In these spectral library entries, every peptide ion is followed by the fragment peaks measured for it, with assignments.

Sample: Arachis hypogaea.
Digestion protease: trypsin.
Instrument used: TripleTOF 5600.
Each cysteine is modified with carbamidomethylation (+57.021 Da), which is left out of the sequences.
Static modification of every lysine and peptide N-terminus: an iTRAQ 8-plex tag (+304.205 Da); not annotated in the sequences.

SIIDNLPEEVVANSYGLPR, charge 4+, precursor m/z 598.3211
moz=136.076, y=52, assignment=immonium Y
moz=143.102, y=28
moz=159.094, y=51
moz=175.117, y=35, assignment=y1
moz=191.107, y=34
moz=201.122, y=32
moz=201.183, y=43
moz=219.190, y=38
moz=221.190, y=34
moz=227.103, y=40
moz=229.121, y=30
moz=255.086, y=28
moz=255.144, y=46, assignment=y2-NH3
moz=259.096, y=34
moz=272.171, y=49, assignment=y2
moz=304.234, y=17
moz=305.205, y=37
moz=308.148, y=17
moz=310.147, y=21
moz=312.155, y=17
moz=319.187, y=37
moz=330.157, y=18
moz=330.190, y=15
moz=356.153, y=69
moz=359.148, y=21
moz=362.229, y=26
moz=368.188, y=18
moz=371.240, y=18
moz=374.222, y=23
moz=374.240, y=20
moz=375.233, y=14
moz=376.243, y=20
moz=384.179, y=15
moz=385.181, y=49
moz=391.177, y=20
moz=392.234, y=37
moz=392.256, y=37
moz=396.170, y=16
moz=418.262, y=15
moz=418.299, y=18
moz=427.197, y=15
moz=440.222, y=14
moz=442.284, y=68, assignment=y4
moz=451.303, y=55
moz=451.326, y=100
moz=452.317, y=29
moz=455.207, y=20
moz=481.261, y=17
moz=483.246, y=21
moz=487.315, y=28, assignment=b2-H2O
moz=505.319, y=37, assignment=b2
moz=519.304, y=14
moz=520.332, y=16
moz=532.325, y=23
moz=537.342, y=20
moz=538.364, y=14
moz=547.301, y=13
moz=548.364, y=34
moz=548.383, y=27
moz=550.383, y=14
moz=554.272, y=16
moz=564.294, y=13
moz=564.397, y=35
moz=565.377, y=12
moz=574.354, y=15
moz=575.253, y=12
moz=581.291, y=14
moz=591.328, y=17
moz=605.333, y=29, assignment=y5
moz=606.356, y=14
moz=609.367, y=18
moz=618.415, y=20, assignment=b3
moz=637.273, y=15
moz=642.359, y=18
moz=652.356, y=14
moz=686.408, y=18
moz=692.381, y=25, assignment=y6
moz=705.354, y=21
moz=721.380, y=28
moz=732.380, y=20
moz=733.446, y=21, assignment=b4
moz=750.427, y=16
moz=791.427, y=19
moz=807.382, y=26
moz=807.434, y=26
moz=818.433, y=15
moz=836.438, y=18
moz=847.445, y=20
moz=847.491, y=60, assignment=b5
moz=847.520, y=14
moz=854.432, y=14
moz=878.440, y=63, assignment=y16-NH3^2
moz=932.566, y=12
moz=939.509, y=11
moz=944.529, y=12
moz=960.496, y=22
moz=960.586, y=43, assignment=b6
moz=977.516, y=35
moz=1016.545, y=12
moz=1205.602, y=23
Certainty: 99%

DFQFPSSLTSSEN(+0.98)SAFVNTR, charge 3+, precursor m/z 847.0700
moz=136.076, y=23
moz=141.097, y=14
moz=143.100, y=20
moz=145.099, y=13
moz=145.108, y=12
moz=160.093, y=12
moz=163.107, y=19
moz=175.119, y=20, assignment=y1
moz=186.099, y=13
moz=189.090, y=12
moz=191.108, y=12
moz=201.181, y=38
moz=219.193, y=20
moz=236.102, y=16
moz=253.083, y=12
moz=255.087, y=74
moz=257.097, y=17
moz=259.097, y=14
moz=272.125, y=17, assignment=internal PSS
moz=276.166, y=19, assignment=y2
moz=293.215, y=17
moz=304.156, y=30
moz=305.204, y=20
moz=323.227, y=16
moz=358.161, y=13
moz=401.203, y=100
moz=401.225, y=17
moz=403.190, y=17
moz=404.288, y=13
moz=420.236, y=41, assignment=b1
moz=434.245, y=39
moz=434.268, y=23
moz=447.279, y=18
moz=449.204, y=21
moz=451.309, y=19
moz=451.329, y=16
moz=452.271, y=12
moz=475.313, y=14
moz=489.291, y=13
moz=533.333, y=25
moz=559.271, y=16
moz=567.303, y=15, assignment=b2
moz=574.383, y=14
moz=584.333, y=15
moz=586.258, y=12
moz=633.284, y=14
moz=637.338, y=12
moz=646.413, y=26
moz=673.442, y=13
moz=683.327, y=19
moz=694.362, y=14
moz=695.341, y=25
moz=695.364, y=62, assignment=b3
moz=695.393, y=13
moz=706.403, y=12
moz=707.382, y=23, assignment=y6
moz=794.382, y=18
moz=794.408, y=35, assignment=y7
moz=794.429, y=31
moz=797.406, y=15
moz=814.414, y=21
moz=814.434, y=24, assignment=a4
moz=814.470, y=12
moz=818.498, y=18
moz=819.472, y=17
moz=832.445, y=15
moz=842.413, y=49
moz=842.450, y=62, assignment=b4
moz=889.509, y=20
moz=889.528, y=12
moz=889.550, y=12
moz=890.534, y=15
moz=909.432, y=70, assignment=y8
moz=909.477, y=21
moz=924.471, y=13
moz=924.518, y=17
moz=945.547, y=13
moz=1012.026, y=23
moz=1012.484, y=17
moz=1012.560, y=18
moz=1038.456, y=24
moz=1055.077, y=18
moz=1055.573, y=27
moz=1068.532, y=15
moz=1068.555, y=18
moz=1069.078, y=23
moz=1095.546, y=18, assignment=b7-H2O
moz=1113.577, y=17
moz=1125.515, y=34, assignment=y10
moz=1212.540, y=29, assignment=y11
moz=1212.567, y=26
moz=1309.704, y=20
moz=1313.585, y=27, assignment=y12
moz=1437.755, y=13
moz=1437.827, y=18
moz=1438.791, y=13
moz=1690.885, y=46
moz=1691.804, y=18
moz=1692.946, y=28
moz=2023.001, y=57
Certainty: 99%